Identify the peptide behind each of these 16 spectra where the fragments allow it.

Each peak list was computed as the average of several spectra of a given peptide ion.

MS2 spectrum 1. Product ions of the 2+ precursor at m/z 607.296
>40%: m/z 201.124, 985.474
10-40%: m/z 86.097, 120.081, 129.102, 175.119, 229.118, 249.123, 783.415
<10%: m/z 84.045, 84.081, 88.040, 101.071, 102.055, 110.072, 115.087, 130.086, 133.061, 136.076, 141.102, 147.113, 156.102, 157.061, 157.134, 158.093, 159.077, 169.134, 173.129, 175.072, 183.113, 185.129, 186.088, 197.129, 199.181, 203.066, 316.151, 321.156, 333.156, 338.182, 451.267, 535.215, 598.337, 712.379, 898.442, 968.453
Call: DISDANFIYR
Chance of being right: 99%
Chemical formula: C54H80N14O18 | Backbone bonds with an ion: 8 of 9
Peak identities: y1+ 175.119 | y2+ 338.182 | y3+ 451.267 | y4+ 598.337 | y5+ 712.379 | y6+ 783.415 | y7+ 898.442 | y8+ 985.474 | b2+ 229.118 | b3+ 316.151 | y1-NH3+ 158.093 | y2-NH3+ 321.156 | y8-NH3+ 968.453 | a1+ 88.040 | a2+ 201.124 | internal SD-CO 175.072 | internal AN 186.088 | internal SD 203.066 | internal ANF 333.156 | Imm-L/I 86.097 | Imm-F 120.081 | Imm-Y 136.076

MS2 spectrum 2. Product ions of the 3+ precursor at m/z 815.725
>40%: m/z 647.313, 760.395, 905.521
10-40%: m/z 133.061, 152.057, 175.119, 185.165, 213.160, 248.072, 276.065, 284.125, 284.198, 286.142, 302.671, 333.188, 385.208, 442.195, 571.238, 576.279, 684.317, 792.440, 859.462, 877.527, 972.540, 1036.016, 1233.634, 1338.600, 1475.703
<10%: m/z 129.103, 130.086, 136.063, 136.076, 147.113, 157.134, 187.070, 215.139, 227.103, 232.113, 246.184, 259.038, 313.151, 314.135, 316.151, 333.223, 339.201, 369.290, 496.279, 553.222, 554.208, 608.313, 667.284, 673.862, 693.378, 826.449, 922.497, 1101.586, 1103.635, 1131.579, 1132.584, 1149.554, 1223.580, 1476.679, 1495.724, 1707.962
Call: DC[Carbamidomethyl]VGAIQLLHDGDEPTDLYSVK
Chance of being right: 90%
Chemical formula: C105H165N27O38S | Backbone bonds with an ion: 10 of 21
Peak identities: y1+ 147.113 | y2+ 246.184 | y3+ 333.223 | y4+ 496.279 | y8+ 922.497 | y11+ 1223.580 | y12+ 1338.600 | y13+ 1475.703 | y19++ 1036.016 | b2+ 276.065 | y1-H2O+ 129.103 | y1-NH3+ 130.086 | y10-NH3+ 1149.554 | a2+ 248.072 | Imm-Y 136.076

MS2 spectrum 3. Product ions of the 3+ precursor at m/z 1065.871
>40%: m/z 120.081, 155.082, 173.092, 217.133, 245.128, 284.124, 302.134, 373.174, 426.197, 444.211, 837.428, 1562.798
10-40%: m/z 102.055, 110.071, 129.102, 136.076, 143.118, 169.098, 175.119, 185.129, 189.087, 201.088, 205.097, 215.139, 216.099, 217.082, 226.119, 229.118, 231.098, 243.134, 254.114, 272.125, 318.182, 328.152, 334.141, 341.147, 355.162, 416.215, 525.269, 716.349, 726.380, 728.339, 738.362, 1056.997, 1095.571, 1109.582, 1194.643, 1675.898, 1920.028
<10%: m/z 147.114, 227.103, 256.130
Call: ATEAAVSEEFGLAPFLPDQIHFVHSQELL
Chance of being right: 90%
Chemical formula: C147H219N35O45 | Backbone bonds with an ion: 9 of 28
Peak identities: y6+ 726.380 | y9+ 1109.582 | y13+ 1562.798 | y14+ 1675.898 | y16+ 1920.028 | b2+ 173.092 | b3+ 302.134 | b4+ 373.174 | b5+ 444.211 | b2-H2O+ 155.082 | b3-H2O+ 284.124 | b4-H2O+ 355.162 | b5-H2O+ 426.197 | b6-H2O+ 525.269 | a5+ 416.215 | internal AP 169.098 | internal LA 185.129 | internal SE-CO 189.087 | internal EA 201.088 | internal FG 205.097 | internal EL-CO 215.139 | internal SQ 216.099 | internal SE 217.082 | internal PF-CO 217.133 | internal TE 231.098 | internal EL 243.134 | internal PF 245.128 | internal EAA-H2O 254.114 | internal EAA 272.125 | internal FGL 318.182 | internal EFG 334.141 | internal PDQ 341.147 | internal PDQIHF 738.362 | Imm-E 102.055 | Imm-H 110.071 | Imm-F 120.081

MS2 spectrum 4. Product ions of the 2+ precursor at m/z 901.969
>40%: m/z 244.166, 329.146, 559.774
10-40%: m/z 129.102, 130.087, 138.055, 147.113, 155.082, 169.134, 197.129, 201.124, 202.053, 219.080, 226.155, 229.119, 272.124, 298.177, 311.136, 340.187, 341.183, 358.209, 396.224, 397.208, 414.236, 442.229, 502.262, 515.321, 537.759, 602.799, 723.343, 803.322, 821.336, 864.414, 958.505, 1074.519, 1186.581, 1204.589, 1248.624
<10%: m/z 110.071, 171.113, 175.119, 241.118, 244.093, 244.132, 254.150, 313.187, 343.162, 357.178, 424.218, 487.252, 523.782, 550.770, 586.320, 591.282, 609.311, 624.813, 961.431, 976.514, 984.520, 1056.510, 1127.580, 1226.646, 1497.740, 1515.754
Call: DGVGLLPTVLDVVENPK + a potassium ion in place of a proton (+37.956 Da) (site open)
Chance of being right: 99%
Peak identities: y1+ 147.113 | y2+ 244.166 | y3+ 358.209 | y4+ 487.252 | y5+ 586.320 | y11+ 1248.624 | y11++ 624.813 | b3+ 272.124 | b4+ 329.146 | b5+ 442.229 | y1-H2O+ 129.102 | y1-NH3+ 130.087 | y2-H2O+ 226.155 | y3-NH3+ 341.183 | b4-H2O+ 311.136 | b5-H2O+ 424.218 | a3+ 244.132 | a5+ 414.236 | internal PTV 298.177 | internal VEN 343.162

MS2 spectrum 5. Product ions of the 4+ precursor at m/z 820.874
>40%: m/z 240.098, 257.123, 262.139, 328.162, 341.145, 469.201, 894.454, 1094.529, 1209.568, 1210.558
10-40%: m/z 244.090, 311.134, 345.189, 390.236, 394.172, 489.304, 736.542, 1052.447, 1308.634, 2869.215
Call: AQQQTAGADASAN[Deamidated]NAKDDDVVDAEFEEVKDK
Chance of being right: 45%
Could also be: AQQQTAGADASANN[Deamidated]AKDDDVVDAEFEEVKDK, 45%
Localization is not certain.
Peak identities (best match): y2+ 262.139 | y3+ 390.236 | y4+ 489.304 | y7+ 894.454 | y9+ 1094.529 | y10+ 1209.568 | y11+ 1308.634 | b3+ 328.162 | b3-NH3+ 311.134 | internal GAD 244.090 | internal QQ 257.123 | y10+ 13C 1210.558

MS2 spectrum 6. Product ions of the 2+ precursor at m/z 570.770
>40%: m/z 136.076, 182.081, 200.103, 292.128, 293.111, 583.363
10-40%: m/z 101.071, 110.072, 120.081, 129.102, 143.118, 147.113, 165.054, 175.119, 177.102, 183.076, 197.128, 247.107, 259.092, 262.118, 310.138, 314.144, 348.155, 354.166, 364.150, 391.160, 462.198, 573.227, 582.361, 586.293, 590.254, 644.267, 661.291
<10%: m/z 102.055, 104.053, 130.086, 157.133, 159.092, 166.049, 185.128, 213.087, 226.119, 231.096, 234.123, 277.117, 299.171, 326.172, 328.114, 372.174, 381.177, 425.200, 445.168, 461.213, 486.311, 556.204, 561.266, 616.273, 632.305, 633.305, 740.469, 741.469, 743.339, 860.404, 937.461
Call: AQNFEAVAQY
Chance of being right: 99%
Chemical formula: C51H73N13O17 | Backbone bonds with an ion: 8 of 9
Peak identities: y1+ 182.081 | y2+ 310.138 | y3+ 381.177 | b2+ 200.103 | b3+ 314.144 | b4+ 461.213 | b5+ 590.254 | b6+ 661.291 | y2-H2O+ 292.128 | y2-NH3+ 293.111 | y3-NH3+ 364.150 | b2-NH3+ 183.076 | b5-NH3+ 573.227 | b6-NH3+ 644.267 | b7-NH3+ 743.339 | a6+ 633.305 | internal NF-CO 234.123 | internal NF 262.118 | internal FE 277.117 | internal VAQ 299.171 | internal FEA 348.155 | internal NFE 391.160 | internal NFEA 462.198 | Imm-Q 101.071 | Imm-E 102.055 | Imm-F 120.081 | Imm-Y 136.076

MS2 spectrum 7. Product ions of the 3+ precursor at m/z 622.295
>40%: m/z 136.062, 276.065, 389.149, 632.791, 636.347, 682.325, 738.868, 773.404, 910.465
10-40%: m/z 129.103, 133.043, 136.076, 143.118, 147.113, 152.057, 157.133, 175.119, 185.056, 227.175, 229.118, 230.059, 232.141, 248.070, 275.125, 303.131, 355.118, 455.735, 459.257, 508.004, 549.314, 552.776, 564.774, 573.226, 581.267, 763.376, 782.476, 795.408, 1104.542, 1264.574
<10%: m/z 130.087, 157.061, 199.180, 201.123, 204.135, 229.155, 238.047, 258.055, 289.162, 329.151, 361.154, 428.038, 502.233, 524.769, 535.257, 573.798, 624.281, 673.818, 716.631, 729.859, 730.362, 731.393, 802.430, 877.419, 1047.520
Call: C[Carbamidomethyl]DLLVC[Carbamidomethyl]GHHHSFINR
Chance of being right: 99%
Chemical formula: C79H121N27O22S2 | Backbone bonds with an ion: 12 of 14
Peak identities: y1+ 175.119 | y2+ 289.162 | y4+ 549.314 | y5+ 636.347 | y6+ 773.404 | y7+ 910.465 | y7++ 455.735 | y8+ 1047.520 | y9+ 1104.542 | y9++ 552.776 | y10+ 1264.574 | y10++ 632.791 | y11++ 682.325 | y12++ 738.868 | y13++ 795.408 | b2+ 276.065 | b3+ 389.149 | b4+ 502.233 | y10-NH3++ 624.281 | y11-NH3++ 673.818 | y12-H2O++ 729.859 | b2-H2O+ 258.055 | a1+ 133.043 | a2+ 248.070 | a3+ 361.154 | internal LL-CO 199.180 | internal DL-CO 201.123 | internal LL 227.175 | internal DL 229.118 | internal HH 275.125 | internal C[Carbamidomethyl]GH 355.118 | y12-H2O++ 13C 730.362

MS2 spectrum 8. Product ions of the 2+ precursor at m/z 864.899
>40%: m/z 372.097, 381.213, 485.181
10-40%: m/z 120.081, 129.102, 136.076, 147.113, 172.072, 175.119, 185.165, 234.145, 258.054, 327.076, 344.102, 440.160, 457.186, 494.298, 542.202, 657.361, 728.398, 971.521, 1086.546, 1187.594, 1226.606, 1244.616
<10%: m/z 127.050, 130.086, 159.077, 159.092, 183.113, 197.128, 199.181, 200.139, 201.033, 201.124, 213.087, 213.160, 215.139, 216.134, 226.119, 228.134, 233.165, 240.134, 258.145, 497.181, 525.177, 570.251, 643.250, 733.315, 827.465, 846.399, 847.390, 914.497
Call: C[Pyro-carbamidomethyl]GGNLGTDGSVAYLFSK
Chance of being right: 99%
Backbone bonds with an ion: 15 of 16
Peak identities: y1+ 147.113 | y2+ 234.145 | y3+ 381.213 | y4+ 494.298 | y5+ 657.361 | y6+ 728.398 | y7+ 827.465 | y8+ 914.497 | y9+ 971.521 | y10+ 1086.546 | y11+ 1187.594 | y12+ 1244.616 | b2+ 201.033 | b3+ 258.054 | b4+ 372.097 | b5+ 485.181 | b6+ 542.202 | b7+ 643.250 | y1-H2O+ 129.102 | y1-NH3+ 130.086 | y2-H2O+ 216.134 | y12-H2O+ 1226.606 | b6-NH3+ 525.177 | a4+ 344.102 | a5+ 457.186 | internal GT 159.077 | internal GN 172.072 | internal NL-CO 200.139 | internal NL 228.134 | internal SVA-H2O 240.134 | internal SVA 258.145 | Imm-F 120.081 | Imm-Y 136.076

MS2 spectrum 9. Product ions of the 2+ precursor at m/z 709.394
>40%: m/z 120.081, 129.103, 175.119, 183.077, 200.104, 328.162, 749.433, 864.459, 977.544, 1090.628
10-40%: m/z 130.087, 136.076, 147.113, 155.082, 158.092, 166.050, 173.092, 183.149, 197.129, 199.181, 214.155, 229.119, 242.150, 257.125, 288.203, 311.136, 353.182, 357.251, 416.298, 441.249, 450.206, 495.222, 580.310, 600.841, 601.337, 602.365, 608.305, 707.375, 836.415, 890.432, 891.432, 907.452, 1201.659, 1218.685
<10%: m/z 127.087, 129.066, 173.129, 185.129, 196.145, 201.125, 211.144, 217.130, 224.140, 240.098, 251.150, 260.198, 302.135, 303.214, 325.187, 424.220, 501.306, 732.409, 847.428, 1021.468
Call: AQQLIDFGEIKR
Chance of being right: 99%
Chemical formula: C63H104N18O19 | Backbone bonds with an ion: 9 of 11
Peak identities: y1+ 175.119 | y2+ 303.214 | y3+ 416.298 | y5+ 602.365 | y6+ 749.433 | y7+ 864.459 | y8+ 977.544 | y9+ 1090.628 | y10+ 1218.685 | b2+ 200.104 | b3+ 328.162 | b4+ 441.249 | y1-NH3+ 158.092 | y6-NH3+ 732.409 | y7-NH3+ 847.428 | y10-NH3+ 1201.659 | y10-H2O++ 600.841 | y10-NH3++ 601.337 | b2-NH3+ 183.077 | b3-NH3+ 311.136 | b4-NH3+ 424.220 | internal ID-CO 201.125 | internal QL-CO 214.155 | internal ID 229.119 | internal QL 242.150 | internal QQ 257.125 | Imm-F 120.081

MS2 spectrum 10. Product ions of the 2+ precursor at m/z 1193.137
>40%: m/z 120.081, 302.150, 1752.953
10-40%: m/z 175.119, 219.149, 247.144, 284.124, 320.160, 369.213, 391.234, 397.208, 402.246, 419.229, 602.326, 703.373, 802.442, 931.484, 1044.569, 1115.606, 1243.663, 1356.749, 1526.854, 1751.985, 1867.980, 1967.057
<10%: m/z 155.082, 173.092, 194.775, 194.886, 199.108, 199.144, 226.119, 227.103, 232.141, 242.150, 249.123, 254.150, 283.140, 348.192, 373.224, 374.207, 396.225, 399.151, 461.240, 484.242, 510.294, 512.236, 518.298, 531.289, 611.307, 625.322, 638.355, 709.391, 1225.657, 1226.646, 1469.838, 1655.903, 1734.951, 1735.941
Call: ATFVVDPQ[Deamidated]GIIQAIEVTAEGIGR
Chance of being right: 99%
Chemical formula: C106H173N27O35 | Backbone bonds with an ion: 20 of 22
Peak identities: y1+ 175.119 | y2+ 232.141 | y4+ 402.246 | y5+ 531.289 | y6+ 602.326 | y7+ 703.373 | y8+ 802.442 | y9+ 931.484 | y10+ 1044.569 | y11+ 1115.606 | y12+ 1243.663 | y13+ 1356.749 | y14+ 1469.838 | y15+ 1526.854 | y16+ 1655.903 | y17+ 1752.953 | y18+ 1867.980 | y19+ 1967.057 | b2+ 173.092 | b3+ 320.160 | b4+ 419.229 | b5+ 518.298 | y12-H2O+ 1225.657 | y12-NH3+ 1226.646 | y17-H2O+ 1734.951 | b2-H2O+ 155.082 | b3-H2O+ 302.150 | a4+ 391.234 | internal PQ[Deamidated]-CO 199.108 | internal VV 199.144 | internal FV-CO 219.149 | internal PQ[Deamidated] 227.103 | internal IQ 242.150 | internal FV 247.144 | internal TF 249.123 | internal PQ[Deamidated]G 284.124 | internal TFV 348.192 | internal PQ[Deamidated]GI 397.208 | internal DPQ[Deamidated]G 399.151 | internal FVVD 461.240 | internal PQ[Deamidated]GII 510.294 | internal PQ[Deamidated]GIIQ 638.355 | Imm-F 120.081 | y17-H2O+ 13C 1735.941

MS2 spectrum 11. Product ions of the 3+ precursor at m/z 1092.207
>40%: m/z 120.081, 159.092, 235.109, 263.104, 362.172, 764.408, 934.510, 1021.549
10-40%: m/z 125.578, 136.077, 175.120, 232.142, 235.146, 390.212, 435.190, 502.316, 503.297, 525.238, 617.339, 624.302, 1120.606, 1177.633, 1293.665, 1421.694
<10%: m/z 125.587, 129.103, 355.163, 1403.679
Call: DFVYVGDVADVNLWFLEN[Deamidated]GVSGIFNLGTGR
Chance of being right: 95%
Chemical formula: C151H220N36O46 | Backbone bonds with an ion: 15 of 29
Peak identities: y1+ 175.120 | y2+ 232.142 | y4+ 390.212 | y5+ 503.297 | y6+ 617.339 | y7+ 764.408 | y9+ 934.510 | y10+ 1021.549 | y11+ 1120.606 | y12+ 1177.633 | y14+ 1421.694 | b2+ 263.104 | b3+ 362.172 | b4+ 525.238 | b5+ 624.302 | a2+ 235.109 | internal YVGD 435.190 | Imm-F 120.081 | Imm-Y 136.077 | Imm-W 159.092

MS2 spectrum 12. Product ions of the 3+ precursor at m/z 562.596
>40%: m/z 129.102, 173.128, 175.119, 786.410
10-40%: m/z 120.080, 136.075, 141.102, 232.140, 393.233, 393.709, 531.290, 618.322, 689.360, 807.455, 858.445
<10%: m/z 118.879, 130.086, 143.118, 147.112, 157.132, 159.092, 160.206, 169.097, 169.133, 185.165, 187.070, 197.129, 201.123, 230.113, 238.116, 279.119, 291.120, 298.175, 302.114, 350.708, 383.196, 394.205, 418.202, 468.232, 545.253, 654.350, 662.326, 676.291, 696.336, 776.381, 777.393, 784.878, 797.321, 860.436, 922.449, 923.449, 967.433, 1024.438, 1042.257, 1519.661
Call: C[Pyro-carbamidomethyl]RAEEPALNMLADGR
Chance of being right: 99%
Backbone bonds with an ion: 7 of 14
Peak identities: y1+ 175.119 | y2+ 232.140 | y4+ 418.202 | y5+ 531.290 | y6+ 662.326 | y7+ 776.381 | b7+ 797.321 | b9+ 1024.438 | y7+ 13C 777.393

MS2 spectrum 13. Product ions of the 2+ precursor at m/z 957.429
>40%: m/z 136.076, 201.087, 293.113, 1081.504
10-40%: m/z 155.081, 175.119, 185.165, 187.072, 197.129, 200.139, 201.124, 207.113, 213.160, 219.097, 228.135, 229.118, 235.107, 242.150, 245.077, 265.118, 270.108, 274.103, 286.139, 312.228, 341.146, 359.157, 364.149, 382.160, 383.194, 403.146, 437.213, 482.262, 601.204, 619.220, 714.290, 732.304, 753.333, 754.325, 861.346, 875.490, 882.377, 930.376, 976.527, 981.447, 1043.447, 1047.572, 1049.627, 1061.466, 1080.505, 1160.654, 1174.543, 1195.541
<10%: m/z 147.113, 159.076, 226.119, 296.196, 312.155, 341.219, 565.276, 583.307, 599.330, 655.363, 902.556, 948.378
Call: ASDESELESLLDATAYEA
Chance of being right: 99%
Chemical formula: C80H124N18O36 | Backbone bonds with an ion: 11 of 17
Peak identities: y2+ 219.097 | y3+ 382.160 | b2+ 159.076 | b3+ 274.103 | b4+ 403.146 | b6+ 619.220 | b7+ 732.304 | b8+ 861.346 | b9+ 948.378 | b10+ 1061.466 | b11+ 1174.543 | y2-H2O+ 201.087 | y3-H2O+ 364.149 | b6-H2O+ 601.204 | b7-H2O+ 714.290 | b9-H2O+ 930.376 | b10-H2O+ 1043.447 | internal DATA 359.157 | Imm-Y 136.076

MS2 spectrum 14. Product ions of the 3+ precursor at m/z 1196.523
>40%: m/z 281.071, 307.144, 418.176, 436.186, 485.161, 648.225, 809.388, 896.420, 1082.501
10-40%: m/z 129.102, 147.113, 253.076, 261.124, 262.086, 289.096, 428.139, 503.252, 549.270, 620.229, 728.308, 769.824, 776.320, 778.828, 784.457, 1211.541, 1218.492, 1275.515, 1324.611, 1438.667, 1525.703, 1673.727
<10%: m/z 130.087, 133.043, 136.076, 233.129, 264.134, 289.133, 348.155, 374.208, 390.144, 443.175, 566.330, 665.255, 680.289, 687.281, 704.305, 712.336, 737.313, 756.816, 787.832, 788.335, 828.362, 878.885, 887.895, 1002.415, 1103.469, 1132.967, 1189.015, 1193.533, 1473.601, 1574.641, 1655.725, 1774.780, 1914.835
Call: C[Pyro-carbamidomethyl]HFGYKPETDGPTTVTC[Carbamidomethyl]QSNLEWSPYIEC[Carbamidomethyl]K
Chance of being right: 99%
Backbone bonds with an ion: 24 of 29
Peak identities: y1+ 147.113 | y2+ 307.144 | y3+ 436.186 | y4+ 549.270 | y5+ 712.336 | y6+ 809.388 | y7+ 896.420 | y8+ 1082.501 | y9+ 1211.541 | y11+ 1438.667 | y12+ 1525.703 | y15+ 1914.835 | b2+ 281.071 | b3+ 428.139 | b4+ 485.161 | b5+ 648.225 | b6+ 776.320 | b8+ 1002.415 | b9+ 1103.469 | b10+ 1218.492 | b11+ 1275.515 | b13+ 1473.601 | b13++ 737.313 | b14++ 787.832 | b15+ 1673.727 | b16+ 1774.780 | b16++ 887.895 | b21++ 1189.015 | y1-H2O+ 129.102 | y1-NH3+ 130.087 | y2-H2O+ 289.133 | y3-H2O+ 418.176 | y5-NH3++ 348.155 | y9-H2O+ 1193.533 | b13-H2O++ 728.308 | b14-H2O++ 778.828 | b15-H2O+ 1655.725 | b15-H2O++ 828.362 | b16-H2O++ 878.885 | a2+ 253.076 | a5+ 620.229 | internal PY-CO 233.129 | internal PY 261.124 | internal TC[Carbamidomethyl] 262.086 | internal C[Carbamidomethyl]Q 289.096 | internal PYI 374.208 | internal TC[Carbamidomethyl]Q 390.144 | internal PETD 443.175 | internal PYIE 503.252 | Imm-C(cam) 133.043 | Imm-Y 136.076 | b14++ 13C 788.335

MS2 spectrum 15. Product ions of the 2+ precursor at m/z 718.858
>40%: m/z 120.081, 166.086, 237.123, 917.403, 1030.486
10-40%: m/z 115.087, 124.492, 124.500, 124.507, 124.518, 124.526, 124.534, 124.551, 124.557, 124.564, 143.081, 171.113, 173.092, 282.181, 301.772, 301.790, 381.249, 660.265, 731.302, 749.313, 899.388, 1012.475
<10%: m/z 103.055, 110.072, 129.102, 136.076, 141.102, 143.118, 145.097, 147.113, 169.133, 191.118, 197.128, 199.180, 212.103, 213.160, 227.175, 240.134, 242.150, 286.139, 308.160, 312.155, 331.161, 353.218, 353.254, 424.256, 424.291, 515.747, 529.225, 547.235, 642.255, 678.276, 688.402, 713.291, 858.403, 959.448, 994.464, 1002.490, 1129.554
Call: ATGTSEMAPALVAAF
Chance of being right: 99%
Chemical formula: C63H101N15O21S | Backbone bonds with an ion: 10 of 14
Peak identities: y1+ 166.086 | y2+ 237.123 | y3+ 308.160 | y7+ 688.402 | b2+ 173.092 | b4+ 331.161 | b6+ 547.235 | b7+ 678.276 | b8+ 749.313 | b10+ 917.403 | b11+ 1030.486 | b12+ 1129.554 | b3-H2O+ 212.103 | b6-H2O+ 529.225 | b7-H2O+ 660.265 | b8-H2O+ 731.302 | b10-H2O+ 899.388 | b11-H2O+ 1012.475 | a2+ 145.097 | a11+ 1002.490 | internal AA-CO 115.087 | internal AA 143.081 | internal VA-CO 143.118 | internal VA 171.113 | internal LV 213.160 | internal APA 240.134 | internal VAA 242.150 | internal PAL 282.181 | internal APAL 353.218 | internal PALV 381.249 | Imm-F 120.081

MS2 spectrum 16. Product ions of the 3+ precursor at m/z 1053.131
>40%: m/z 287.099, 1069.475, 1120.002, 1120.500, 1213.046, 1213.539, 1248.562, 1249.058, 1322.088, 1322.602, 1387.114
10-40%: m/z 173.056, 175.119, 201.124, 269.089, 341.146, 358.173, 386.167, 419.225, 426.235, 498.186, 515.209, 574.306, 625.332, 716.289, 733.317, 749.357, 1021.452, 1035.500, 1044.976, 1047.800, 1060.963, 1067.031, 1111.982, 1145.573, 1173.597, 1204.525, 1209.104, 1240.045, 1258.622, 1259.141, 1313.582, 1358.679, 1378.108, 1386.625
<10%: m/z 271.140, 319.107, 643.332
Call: DGNVEFAWTPNQNHDFTAGYGFDRQDR
Chance of being right: 90%
Chemical formula: C138H189N41O46 | Backbone bonds with an ion: 10 of 26
Peak identities: y1+ 175.119 | y4+ 574.306 | y18++ 1069.475 | y19++ 1120.002 | y20++ 1213.046 | y21++ 1248.562 | y22++ 1322.088 | y23++ 1386.625 | b2+ 173.056 | b3+ 287.099 | b4+ 386.167 | b5+ 515.209 | b7+ 733.317 | y18-NH3++ 1060.963 | y20-NH3++ 1204.525 | y21-NH3++ 1240.045 | y22-NH3++ 1313.582 | y23-NH3++ 1378.108 | b3-H2O+ 269.089 | b5-NH3+ 498.186 | b7-NH3+ 716.289 | b11-H2O+ 1213.539 | a4+ 358.173 | internal GNV 271.140 | y19++ 13C 1120.500 | y21++ 13C 1249.058 | y22++ 13C 1322.602 | y23++ 13C 1387.114

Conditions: The sample under study is from Escherichia coli. Fragmentation mode: HCD.